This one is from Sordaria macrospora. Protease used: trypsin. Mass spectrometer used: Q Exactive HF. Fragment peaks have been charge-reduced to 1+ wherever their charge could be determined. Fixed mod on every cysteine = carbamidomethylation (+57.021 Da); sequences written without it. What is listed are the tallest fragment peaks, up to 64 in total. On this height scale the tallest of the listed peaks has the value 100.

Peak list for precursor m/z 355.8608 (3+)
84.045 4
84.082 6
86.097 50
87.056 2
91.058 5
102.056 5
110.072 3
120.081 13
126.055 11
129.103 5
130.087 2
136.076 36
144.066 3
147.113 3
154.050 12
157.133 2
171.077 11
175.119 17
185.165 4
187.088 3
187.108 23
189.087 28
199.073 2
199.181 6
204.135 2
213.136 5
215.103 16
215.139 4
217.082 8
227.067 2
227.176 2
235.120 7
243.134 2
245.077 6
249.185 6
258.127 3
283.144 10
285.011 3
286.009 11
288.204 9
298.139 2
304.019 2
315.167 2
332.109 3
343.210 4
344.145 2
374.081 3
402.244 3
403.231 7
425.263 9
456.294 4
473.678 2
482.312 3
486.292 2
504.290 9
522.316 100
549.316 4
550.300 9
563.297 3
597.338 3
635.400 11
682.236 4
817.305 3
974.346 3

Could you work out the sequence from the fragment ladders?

For precursor m/z 355.8608 and charge 3+: neutral mass 1064.561 Da.

y series (read from the C-terminus; start 19.018, water plus a proton):
y1 175.119: +156.101 = R
y2 288.204: +113.085 = L/I
y3 425.263: +137.059 = H
y4 522.316: +97.053 = P
y5 635.400: +113.084 = L/I
From the last y ion to the whole peptide (MH+): 430.17 = unidentified residues

Starting from a proton (1.007), the b series reads from the N-terminus:
b2 217.082: +216.075 = a gap (could be D + T, or E + S, in either order)
b3 332.109: +115.027 = D

b 332.109 plus y 635.400 differs from the neutral mass plus two protons by 99.07 = V

Putting the steps together: {216.075}DVLPHLR. This is not a full sequence. Any L could be I.

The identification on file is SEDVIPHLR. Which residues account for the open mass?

- SE: calculated 216.075, observed 216.075
Its calculated mass is 1064.561 Da, and the precursor gives 1064.561.

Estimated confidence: confident, 99%
Peak annotations:
y(1) 175.119
y(2) 288.204
y(3) 425.263
y(3)^2 213.136
y(4) 522.316
y(5) 635.400
b(2) 217.082
b(3) 332.109
b(2)-H2O 199.073
a(2) 189.087
int(DV-CO) 187.108
int(DV) 215.103
int(ED-H2O) 227.067
int(PH) 235.120
int(ED) 245.077
int(EDV) 344.145
E-H2O immonium 84.045
L/I immonium 86.097
E immonium 102.056
H immonium 110.072